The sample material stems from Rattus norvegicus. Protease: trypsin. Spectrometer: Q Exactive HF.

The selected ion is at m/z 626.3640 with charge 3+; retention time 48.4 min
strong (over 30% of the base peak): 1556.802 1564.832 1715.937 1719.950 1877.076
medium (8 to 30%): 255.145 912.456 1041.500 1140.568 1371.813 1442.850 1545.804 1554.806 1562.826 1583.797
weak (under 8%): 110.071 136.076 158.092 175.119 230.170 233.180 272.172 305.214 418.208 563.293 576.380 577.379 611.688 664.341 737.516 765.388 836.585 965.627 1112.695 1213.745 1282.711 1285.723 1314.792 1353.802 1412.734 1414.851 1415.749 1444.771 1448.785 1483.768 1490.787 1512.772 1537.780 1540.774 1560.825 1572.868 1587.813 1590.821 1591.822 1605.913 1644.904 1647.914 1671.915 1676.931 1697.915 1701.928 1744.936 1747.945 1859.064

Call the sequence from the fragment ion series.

For the precursor at m/z 626.3640 in charge state 3+, the neutral mass is 1876.070 Da.

y series, C-terminal residue first, counted from water plus a proton (19.018):
y1 175.119: +156.101 = R
y2 272.172: +97.053 = P
y 563.293: +291.121 = a gap that fits Q + Y (order open)
y 664.341: +101.048 = T
y 765.388: +101.047 = T
y 912.456: +147.068 = F
y 1041.500: +129.044 = E
y 1140.568: +99.068 = V
Delta mass, final y ion to intact peptide (MH+): 736.51 = K(+304.21) with the terminal +304.21

Take a proton (1.007) as the start and read the b series from the N-terminus:
b1 737.516: +736.509 = K(+304.21) with the terminal +304.21
b2 836.585: +99.069 = V
b3 965.627: +129.042 = E
b4 1112.695: +147.068 = F
b5 1213.745: +101.050 = T
b6 1314.792: +101.047 = T
b7 1371.813: +57.021 = G
b8 1442.850: +71.037 = A
b9 1605.913: +163.063 = Y
Going from the last b ion to the whole peptide (MH+ minus water): 253.15 = a gap that fits P + R (order open)

Result: (+304.21)-K(+304.21)VEFTTGAYPR, 1876.070 Da (calculated).

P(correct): 0.99
Matched peaks:
mz,ion
175.119,y1
272.172,y2
563.293,y5
664.341,y6
765.388,y7
912.456,y8
1041.500,y9
1140.568,y10
737.516,b1
836.585,b2
965.627,b3
1112.695,b4
1213.745,b5
1314.792,b6
1371.813,b7
1442.850,b8
1605.913,b9
158.092,y1-NH3
255.145,y2-NH3
418.208,y3-NH3
1353.802,b7-H2O
1414.851,a8
1877.076,precursor
136.076,immonium Y
305.214,whole tag